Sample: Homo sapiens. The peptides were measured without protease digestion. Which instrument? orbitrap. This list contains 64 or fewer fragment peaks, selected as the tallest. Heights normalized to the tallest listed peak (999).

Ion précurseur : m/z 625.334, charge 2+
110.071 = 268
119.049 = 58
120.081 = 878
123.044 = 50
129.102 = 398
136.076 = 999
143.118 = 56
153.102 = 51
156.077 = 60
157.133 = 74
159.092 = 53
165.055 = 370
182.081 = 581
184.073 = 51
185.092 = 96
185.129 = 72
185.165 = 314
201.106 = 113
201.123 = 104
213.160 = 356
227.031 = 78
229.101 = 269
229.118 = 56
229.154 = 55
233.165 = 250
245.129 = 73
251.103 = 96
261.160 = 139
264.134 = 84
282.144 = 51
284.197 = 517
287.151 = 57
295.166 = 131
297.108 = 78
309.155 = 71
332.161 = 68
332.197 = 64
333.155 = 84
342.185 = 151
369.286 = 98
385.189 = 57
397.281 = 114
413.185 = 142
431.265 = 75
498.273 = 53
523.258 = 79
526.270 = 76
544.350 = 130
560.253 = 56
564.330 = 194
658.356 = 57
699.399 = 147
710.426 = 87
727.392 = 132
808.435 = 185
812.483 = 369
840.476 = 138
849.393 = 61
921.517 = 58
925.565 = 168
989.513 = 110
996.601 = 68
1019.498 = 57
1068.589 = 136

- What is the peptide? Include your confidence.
  * FLFRYILDY, 99%

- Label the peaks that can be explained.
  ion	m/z
imm Y	136.08
imm F	120.08
y(1)	182.08
a(6)	812.48
a(2)	233.17
b(4)	564.33
a(5)	699.40
b(2)	261.16
b(6)	840.48
b(8)	1068.59
b(5)	727.39
y(7)	989.51
y(2)	297.11
Likely co-fragmented peptide: IVAIFPSPMLY, charge 2, m/z 625.85; its peaks: b(2) 213.16, b(3) 284.20, y(2) 295.17, b(4) 397.28, y(4) 523.26, b(5) 544.35